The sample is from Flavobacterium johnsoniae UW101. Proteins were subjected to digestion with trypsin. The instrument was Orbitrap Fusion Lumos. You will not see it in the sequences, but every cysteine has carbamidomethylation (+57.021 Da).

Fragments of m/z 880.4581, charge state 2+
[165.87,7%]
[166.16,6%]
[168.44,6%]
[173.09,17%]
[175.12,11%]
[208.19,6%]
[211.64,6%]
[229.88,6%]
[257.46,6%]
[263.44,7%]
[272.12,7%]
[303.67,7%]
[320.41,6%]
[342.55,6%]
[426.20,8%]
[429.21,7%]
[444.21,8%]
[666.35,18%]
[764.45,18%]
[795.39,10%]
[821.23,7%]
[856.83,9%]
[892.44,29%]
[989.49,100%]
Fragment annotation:
795.39,y7
892.44,y8 +P
989.49,y9 +P
173.09,b2 +TA
444.21,b5 +VGD
426.20,b5-H2O
272.12,internal VGD
429.21,internal PPYA
Sequences that fit:
  TAVGDITLPPPYATESK	90%
PTMs: none | Formula: C79H126N18O27 | Monoisotopic mass: 1758.9040 Da | Mass error: -1.3 ppm | Matched intensity: 59% | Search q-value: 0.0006 | From protein: Glucose/sorbosone dehydrogenase-like protein (Fjoh_0422, A5FMV9) | Taxon: Flavobacterium johnsoniae | Precursor neutral mass: 1758.902 Da | Residues the ladder does not order: T1-A2, V3-D5, I6-L8, P11-K17